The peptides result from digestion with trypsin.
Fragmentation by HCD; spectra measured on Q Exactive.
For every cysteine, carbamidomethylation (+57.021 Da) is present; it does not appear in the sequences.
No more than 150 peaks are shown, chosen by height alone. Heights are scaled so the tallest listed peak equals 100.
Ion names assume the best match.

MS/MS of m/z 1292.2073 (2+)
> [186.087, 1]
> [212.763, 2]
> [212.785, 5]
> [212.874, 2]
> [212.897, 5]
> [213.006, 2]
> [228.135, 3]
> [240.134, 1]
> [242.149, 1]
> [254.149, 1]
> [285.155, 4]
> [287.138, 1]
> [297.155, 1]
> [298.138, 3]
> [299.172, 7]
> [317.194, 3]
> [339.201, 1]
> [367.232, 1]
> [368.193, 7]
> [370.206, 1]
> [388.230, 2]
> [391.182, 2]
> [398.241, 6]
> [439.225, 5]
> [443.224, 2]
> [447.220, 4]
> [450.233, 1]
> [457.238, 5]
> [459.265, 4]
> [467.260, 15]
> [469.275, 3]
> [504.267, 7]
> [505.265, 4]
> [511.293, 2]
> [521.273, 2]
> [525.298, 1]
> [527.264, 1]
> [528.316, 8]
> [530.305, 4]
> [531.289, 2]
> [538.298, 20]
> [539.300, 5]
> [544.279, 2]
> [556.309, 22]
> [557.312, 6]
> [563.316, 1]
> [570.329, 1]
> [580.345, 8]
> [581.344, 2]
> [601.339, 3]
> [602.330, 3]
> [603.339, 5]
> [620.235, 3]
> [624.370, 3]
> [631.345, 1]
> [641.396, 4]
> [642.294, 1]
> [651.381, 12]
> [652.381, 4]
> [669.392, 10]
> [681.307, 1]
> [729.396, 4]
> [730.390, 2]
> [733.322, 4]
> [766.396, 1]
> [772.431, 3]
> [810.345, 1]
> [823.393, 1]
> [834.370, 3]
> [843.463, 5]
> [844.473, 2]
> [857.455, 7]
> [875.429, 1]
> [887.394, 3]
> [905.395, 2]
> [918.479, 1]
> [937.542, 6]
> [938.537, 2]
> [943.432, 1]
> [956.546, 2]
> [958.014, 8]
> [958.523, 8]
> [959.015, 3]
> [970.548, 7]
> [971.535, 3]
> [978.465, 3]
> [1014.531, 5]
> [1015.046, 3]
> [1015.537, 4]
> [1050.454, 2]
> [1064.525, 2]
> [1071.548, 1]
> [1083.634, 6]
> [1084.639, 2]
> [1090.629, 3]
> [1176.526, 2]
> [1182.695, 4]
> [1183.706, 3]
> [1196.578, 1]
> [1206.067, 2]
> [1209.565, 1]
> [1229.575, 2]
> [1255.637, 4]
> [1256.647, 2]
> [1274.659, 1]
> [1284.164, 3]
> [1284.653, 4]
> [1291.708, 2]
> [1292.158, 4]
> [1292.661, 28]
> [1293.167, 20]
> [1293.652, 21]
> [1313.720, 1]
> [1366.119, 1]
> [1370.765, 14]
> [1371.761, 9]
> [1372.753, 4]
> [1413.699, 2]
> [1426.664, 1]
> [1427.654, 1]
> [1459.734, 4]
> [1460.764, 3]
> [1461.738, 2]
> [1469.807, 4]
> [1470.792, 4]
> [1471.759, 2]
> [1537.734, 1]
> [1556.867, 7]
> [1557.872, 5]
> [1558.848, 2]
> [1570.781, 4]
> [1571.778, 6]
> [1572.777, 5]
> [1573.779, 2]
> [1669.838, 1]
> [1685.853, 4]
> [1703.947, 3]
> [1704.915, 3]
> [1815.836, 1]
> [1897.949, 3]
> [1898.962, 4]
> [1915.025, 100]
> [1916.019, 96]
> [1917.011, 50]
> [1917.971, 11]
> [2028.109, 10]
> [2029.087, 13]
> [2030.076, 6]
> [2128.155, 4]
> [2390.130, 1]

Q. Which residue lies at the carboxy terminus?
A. R = arginine.

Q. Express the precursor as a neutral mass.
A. It is 2582.400 Da, since (m/z − 1.00728) × 2 gives that value.

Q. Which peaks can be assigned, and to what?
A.
y3+ +AAR	317.194
y4+ +A	388.230
y5+ +A	459.265
y6+ +A	530.305
y7+ +A	601.339
y8+ +Q	729.396
y9+ +Q	857.455
y10+ +L	970.548
y11+ +L	1083.634
y12+ +V	1182.695
y13+ +M	1313.720
y14+ +G	1370.765
y15+ +V	1469.807
y16+ +S	1556.867
y17+ +F	1703.947
y19+ +PN	1915.025
y19++	958.014
y20+ +I	2028.109
b6+	457.238
b7+ +V	556.309
b8+ +I	669.392
y17-H2O++	843.463
b3-H2O+	254.149
b5-H2O+	368.193
b6-H2O+	439.225
b7-H2O+	538.298
b8-H2O+	651.381
a7+	528.316
a8+	641.396
int. GGA	186.087
int. IGG	228.135
int. LQ	242.149
int. GGAV	285.155
int. IGGA	299.172
int. LQQ	370.206
b7-H2O+ isotope	539.300
b7+ isotope	557.312
b8-H2O+ isotope	652.381
y19++ isotope	958.523
y11+ isotope	1084.639
y12+ isotope	1183.706
y14+ isotope	1371.761
y14+ 2nd isotope	1372.753
y16+ isotope	1557.872
y19+ isotope	1916.019
y19+ 2nd isotope	1917.011

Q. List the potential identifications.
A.
1. ASIGGAVIPNFSVGMVLLQQAAAAAAR, very strong, 99%

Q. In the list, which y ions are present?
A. y3, y4, y5, y6, y7, y8, y9, y10, y11, y12, y13, y14, y15, y16, y17, y19 and y20.

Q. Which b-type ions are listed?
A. b6, b7 and b8.

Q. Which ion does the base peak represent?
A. The annotation at m/z 1915.025 is y19+, which stands for the last 19 residues (PNFSVGMVLLQQAAAAAAR), charge 1+.

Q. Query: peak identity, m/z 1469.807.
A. The peak at m/z 1469.807 comes from y15+, that is, the last 15 residues (VGMVLLQQAAAAAAR), charge 1+.